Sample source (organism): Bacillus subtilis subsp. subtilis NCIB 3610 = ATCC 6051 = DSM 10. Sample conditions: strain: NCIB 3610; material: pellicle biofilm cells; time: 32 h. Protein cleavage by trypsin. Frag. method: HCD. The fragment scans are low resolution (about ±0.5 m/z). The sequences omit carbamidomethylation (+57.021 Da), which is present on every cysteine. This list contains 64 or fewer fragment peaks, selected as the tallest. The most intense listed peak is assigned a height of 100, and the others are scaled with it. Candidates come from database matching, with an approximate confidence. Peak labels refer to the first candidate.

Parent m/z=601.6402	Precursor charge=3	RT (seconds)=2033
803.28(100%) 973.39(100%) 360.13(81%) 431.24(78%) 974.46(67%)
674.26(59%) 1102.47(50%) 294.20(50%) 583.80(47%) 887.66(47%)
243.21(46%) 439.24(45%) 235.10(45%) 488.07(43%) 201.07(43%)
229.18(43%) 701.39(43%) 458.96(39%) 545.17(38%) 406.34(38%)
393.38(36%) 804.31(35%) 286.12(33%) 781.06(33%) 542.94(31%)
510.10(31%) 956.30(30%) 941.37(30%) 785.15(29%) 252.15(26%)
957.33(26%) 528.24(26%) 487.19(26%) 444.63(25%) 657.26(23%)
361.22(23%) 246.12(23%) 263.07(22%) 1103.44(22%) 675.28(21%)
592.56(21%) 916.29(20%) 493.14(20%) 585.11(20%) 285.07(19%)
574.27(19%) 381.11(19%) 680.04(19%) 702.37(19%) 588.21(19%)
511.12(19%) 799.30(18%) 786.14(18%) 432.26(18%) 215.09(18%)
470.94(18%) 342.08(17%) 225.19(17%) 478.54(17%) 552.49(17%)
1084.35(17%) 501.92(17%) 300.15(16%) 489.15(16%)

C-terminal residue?
Lysine (K)

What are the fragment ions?
294.20 is y(2) +FK; 431.24 is y(3) +H; 545.17 is y(4) +N; 674.26 is y(5) +E; 803.28 is y(6) +E; 916.29 is y(7) +L; 973.39 is y(8) +G; 487.19 is y(8)++; 1102.47 is y(9) +E; 781.06 is y(13)++; 243.21 is b(3) +GGK; 439.24 is b(5) +PV; 701.39 is b(7) +YV; 444.63 is b(9)++ +EG; 528.24 is y(4)-NH3; 657.26 is y(5)-NH3; 225.19 is b(3)-H2O; 215.09 is a(3); 574.27 is a(6); 432.26 is y(3) iso1; 675.28 is y(5) iso1; 702.37 is b(7) iso1; 804.31 is y(6) iso1; 974.46 is y(8) iso1; 1103.44 is y(9) iso1

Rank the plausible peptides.
GGKPVYVEGLEENHFK (99%)

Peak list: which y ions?
y2, y3, y4, y5, y6, y7, y8, y9 and y13.

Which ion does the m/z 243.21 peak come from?
m/z 243.21 is due to b(3), that is, the first 3 residues (GGK), charge 1+.

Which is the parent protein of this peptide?
Aspartate aminotransferase (aspB, P53001), residues 135 to 150.